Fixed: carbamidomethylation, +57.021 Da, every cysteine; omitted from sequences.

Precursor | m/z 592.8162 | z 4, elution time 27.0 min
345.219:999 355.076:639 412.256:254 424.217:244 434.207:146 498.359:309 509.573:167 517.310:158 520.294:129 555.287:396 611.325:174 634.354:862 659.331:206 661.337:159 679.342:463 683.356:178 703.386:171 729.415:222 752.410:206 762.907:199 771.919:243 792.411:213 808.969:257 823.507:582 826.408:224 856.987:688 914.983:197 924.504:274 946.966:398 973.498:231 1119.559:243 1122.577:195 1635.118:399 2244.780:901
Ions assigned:
| m/z | ion |
|---|---|
| 345.219 | y3 |
| 424.217 | b4 |
| 634.354 | y12++ |
| 661.337 | b7-H2O |
| 679.342 | b7 |
| 729.415 | y7 |
| 762.907 | y14-H2O++ |
| 771.919 | y14++ |
| 826.408 | b8 |
| 946.966 | b18-H2O++ |
Candidates: {"PPQTPSAFM[Oxidation]KPRPSTPSSIPTK": "90%"}
Chemical formula: C105H170N28O32S
Monoisotopic mass: 2367.2257 Da
Mass error: +4.2 ppm
Matched intensity: 35%
Bonds covered: 6 of 21
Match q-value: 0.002
Protein: ATP synthase subunit delta', mitochondrial (At5g47030, Q96252)
Position in protein: 51-72
Species: Arabidopsis thaliana
Neutral mass: 2367.236 Da
Cleavage: one end was not made by the enzyme
Order taken from the database: P1-T4, P5-A7, M9-K10, P11-T15, P16-I19, P20-K22

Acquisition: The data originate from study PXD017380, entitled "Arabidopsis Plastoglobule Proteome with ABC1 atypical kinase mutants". Origin (species): Arabidopsis thaliana. The sample: strain: Col-0; time: 2.5 weeks growth; medium: soil, 16 hour photoperiod. Digestion was done with trypsin. Data acquired on Q Exactive.